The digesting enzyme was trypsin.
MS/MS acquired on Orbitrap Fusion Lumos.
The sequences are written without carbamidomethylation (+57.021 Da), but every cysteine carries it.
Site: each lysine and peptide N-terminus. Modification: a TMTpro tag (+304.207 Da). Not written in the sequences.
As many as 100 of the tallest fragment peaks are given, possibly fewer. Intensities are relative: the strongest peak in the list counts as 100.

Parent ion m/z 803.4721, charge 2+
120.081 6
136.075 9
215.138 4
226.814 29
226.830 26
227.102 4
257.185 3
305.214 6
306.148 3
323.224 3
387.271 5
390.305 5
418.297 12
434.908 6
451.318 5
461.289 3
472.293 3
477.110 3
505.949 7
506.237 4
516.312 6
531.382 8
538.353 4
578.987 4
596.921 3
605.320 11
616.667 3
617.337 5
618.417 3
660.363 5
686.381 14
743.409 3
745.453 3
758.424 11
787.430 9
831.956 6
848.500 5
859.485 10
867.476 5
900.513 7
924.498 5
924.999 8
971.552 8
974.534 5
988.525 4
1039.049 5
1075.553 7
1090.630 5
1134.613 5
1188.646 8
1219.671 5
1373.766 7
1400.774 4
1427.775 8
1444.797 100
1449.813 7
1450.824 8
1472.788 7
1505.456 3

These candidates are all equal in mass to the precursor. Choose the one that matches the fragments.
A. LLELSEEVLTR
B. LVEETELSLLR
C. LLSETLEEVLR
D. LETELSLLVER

Answer: C (LLSETLEEVLR).

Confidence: confident, 99%
Ion assignments:
  387.271 y3
  516.312 y4
  859.485 y7
  988.525 y8
  1075.553 y9
  1188.646 y10
  418.297 b1
  531.382 b2
  618.417 b3
  848.500 b5
  1090.630 b7
  1219.671 b8
  390.305 a1
  305.214 tag ion